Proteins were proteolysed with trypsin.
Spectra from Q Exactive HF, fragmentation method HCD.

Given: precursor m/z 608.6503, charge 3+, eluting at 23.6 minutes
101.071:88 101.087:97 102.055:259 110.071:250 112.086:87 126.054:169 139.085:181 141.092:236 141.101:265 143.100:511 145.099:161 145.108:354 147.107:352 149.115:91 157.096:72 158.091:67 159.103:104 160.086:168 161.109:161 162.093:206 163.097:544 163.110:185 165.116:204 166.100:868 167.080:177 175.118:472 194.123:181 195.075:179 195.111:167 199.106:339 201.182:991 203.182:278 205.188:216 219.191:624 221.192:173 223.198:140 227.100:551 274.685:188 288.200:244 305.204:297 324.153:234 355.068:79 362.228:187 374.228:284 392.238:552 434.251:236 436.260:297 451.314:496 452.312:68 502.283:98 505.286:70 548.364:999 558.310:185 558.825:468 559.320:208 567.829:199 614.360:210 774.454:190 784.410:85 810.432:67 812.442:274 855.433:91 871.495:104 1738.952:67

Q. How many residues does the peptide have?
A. Residue count: 11.

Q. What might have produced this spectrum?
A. (+304.21)-SPS(+79.97)PEAPPEPK(+304.21), 0.99

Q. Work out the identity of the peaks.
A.
* 451.314 = y1
* 548.364 = y2
* 274.685 = y2²⁺
* 774.454 = y4
* 436.260 = y5²⁺
* 392.238 = b1
* 558.310 = b3-H3PO4
* 784.410 = b5-H3PO4
* 855.433 = b6-H3PO4
* 102.055 = imm E

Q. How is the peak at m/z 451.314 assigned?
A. The peak at m/z 451.314 is y1: the last residue (K), charge 1+.

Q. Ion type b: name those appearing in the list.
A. b1.

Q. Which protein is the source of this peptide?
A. Hepatocyte growth factor-regulated tyrosine kinase substrate (Hrs, Q960X8), residues 300 to 310 (other genes whose proteins hold it: 1).